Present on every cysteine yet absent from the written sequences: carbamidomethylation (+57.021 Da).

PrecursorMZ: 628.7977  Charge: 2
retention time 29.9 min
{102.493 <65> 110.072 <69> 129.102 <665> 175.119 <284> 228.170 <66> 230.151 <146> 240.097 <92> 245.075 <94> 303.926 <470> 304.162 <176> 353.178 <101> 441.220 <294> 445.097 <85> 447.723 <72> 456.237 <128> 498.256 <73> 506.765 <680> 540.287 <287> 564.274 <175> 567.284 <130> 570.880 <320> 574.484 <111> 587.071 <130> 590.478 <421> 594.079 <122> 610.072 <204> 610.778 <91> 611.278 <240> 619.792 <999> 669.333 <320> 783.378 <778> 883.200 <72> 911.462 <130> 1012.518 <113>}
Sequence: EDTKNEVHER, probability 99%
Calculated monoisotopic mass: 1255.5793 Da; Backbone bonds with an ion: 9 of 9; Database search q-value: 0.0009; Source protein: Carbonyl reductase [NADPH] 3 (Cbr3, Q8K354); Precursor neutral mass: 1255.581 Da; Specificity: one end was not made by the enzyme; Order not fixed by the main ion series: none
Peaks accounted for: 110.07 [H immonium]; 175.12 [y(1)]; 230.15 [internal-TK]; 245.08 [b(2)]; 304.16 [y(2)]; 441.22 [y(3)]; 447.72 [y(7)-17^2]; 456.24 [y(7)^2]; 498.26 [y(8)-17^2]; 506.77 [y(8)^2]; 540.29 [y(4)]; 564.27 [y(9)^2]; 619.79 [parent-18^2]; 669.33 [y(5)]; 783.38 [y(6)]; 911.46 [y(7)]; 1012.52 [y(8)]

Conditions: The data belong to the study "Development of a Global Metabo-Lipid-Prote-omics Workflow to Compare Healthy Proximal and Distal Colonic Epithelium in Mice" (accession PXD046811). Sample origin: Mus musculus. Recorded for this sample: genotype: wild type; health: healthy. Digestion: trypsin. Spectra were recorded on Q Exactive HF-X using HCD fragmentation.